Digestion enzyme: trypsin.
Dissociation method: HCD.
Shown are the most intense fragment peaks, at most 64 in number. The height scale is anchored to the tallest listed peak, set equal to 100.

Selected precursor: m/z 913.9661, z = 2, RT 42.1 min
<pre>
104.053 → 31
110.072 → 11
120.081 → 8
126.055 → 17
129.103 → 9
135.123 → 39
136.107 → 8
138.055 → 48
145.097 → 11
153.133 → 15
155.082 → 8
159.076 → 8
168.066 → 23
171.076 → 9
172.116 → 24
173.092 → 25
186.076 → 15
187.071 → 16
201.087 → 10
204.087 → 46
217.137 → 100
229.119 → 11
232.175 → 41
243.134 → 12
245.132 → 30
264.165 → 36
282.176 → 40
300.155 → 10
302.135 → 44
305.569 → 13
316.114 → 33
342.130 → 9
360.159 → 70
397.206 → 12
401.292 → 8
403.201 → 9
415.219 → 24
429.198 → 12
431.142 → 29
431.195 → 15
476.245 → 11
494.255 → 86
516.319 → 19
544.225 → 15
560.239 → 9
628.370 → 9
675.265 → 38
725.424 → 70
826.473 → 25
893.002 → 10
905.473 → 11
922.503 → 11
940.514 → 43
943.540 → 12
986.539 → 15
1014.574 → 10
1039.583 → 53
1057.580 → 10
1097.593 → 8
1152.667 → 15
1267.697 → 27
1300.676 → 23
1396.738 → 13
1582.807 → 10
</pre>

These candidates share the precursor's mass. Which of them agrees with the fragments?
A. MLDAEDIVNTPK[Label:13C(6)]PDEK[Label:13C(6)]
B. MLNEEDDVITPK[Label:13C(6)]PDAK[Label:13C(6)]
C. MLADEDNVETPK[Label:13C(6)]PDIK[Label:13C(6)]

Candidate A.

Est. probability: 99%
Assigned peaks:
104.053	imm(M)
135.123	y1-H2O
136.107	y1-NH3
153.133	y1
159.076	internal DA-CO
173.092	internal AE-CO
187.071	internal DA
201.087	internal AE
217.137	a2
229.119	internal LD
232.175	internal PK[Label:13C(6)]
245.132	b2
264.165	y2-H2O
282.176	y2
300.155	internal LDA
316.114	internal DAE
342.130	internal PDE
360.159	b3
397.206	y3
403.201	a4
429.198	internal LDAE
431.142	internal DAED
431.195	b4
476.245	y4-H2O
494.255	y4
560.239	b5
628.370	y5
675.265	b6
725.424	y6
826.473	y7
922.503	y8-H2O
940.514	y8
1039.583	y9
1152.667	y10
1267.697	y11
1396.738	y12
1582.807	y14